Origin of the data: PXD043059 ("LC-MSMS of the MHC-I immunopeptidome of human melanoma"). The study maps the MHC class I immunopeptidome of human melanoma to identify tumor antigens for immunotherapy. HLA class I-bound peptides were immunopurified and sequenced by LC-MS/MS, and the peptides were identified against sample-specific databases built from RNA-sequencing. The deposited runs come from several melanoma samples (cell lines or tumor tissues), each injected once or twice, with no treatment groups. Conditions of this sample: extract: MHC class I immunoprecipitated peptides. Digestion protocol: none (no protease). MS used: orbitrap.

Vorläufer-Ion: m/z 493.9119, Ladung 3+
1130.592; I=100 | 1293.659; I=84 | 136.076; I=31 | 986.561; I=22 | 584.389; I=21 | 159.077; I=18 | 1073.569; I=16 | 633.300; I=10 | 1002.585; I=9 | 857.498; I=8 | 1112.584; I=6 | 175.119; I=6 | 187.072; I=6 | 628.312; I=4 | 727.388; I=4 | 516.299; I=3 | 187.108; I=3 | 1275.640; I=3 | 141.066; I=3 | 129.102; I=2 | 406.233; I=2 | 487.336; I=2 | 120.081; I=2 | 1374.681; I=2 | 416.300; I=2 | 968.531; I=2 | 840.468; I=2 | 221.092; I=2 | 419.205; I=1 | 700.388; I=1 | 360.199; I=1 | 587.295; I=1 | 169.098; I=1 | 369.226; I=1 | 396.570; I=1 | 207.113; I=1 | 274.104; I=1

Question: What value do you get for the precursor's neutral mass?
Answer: The neutral mass is 1478.714 Da, from (m/z − 1.00728) × 3.

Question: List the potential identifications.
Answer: DAYGSELVERGQR (0.99)

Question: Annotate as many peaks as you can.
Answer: imm. Y (136.076), a2 (159.077), y1 (175.119), b2 (187.072), internal-YG (221.092), internal-GSE (274.104), y3 (360.199), y4 (516.299), y5-17 (628.312), y6-17 (727.388), y7-17 (840.468), y7 (857.498), y8-18 (968.531), y9 (1073.569), y10-18 (1112.584), y10 (1130.592), y11-18 (1275.640), y11 (1293.659)

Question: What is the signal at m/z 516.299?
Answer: Ion y4 is the peak at m/z 516.299: the last 4 residues (RGQR), charge 1+.

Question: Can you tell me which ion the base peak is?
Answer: m/z 1130.592 corresponds to y10, i.e. the last 10 residues (GSELVERGQR), charge 1+.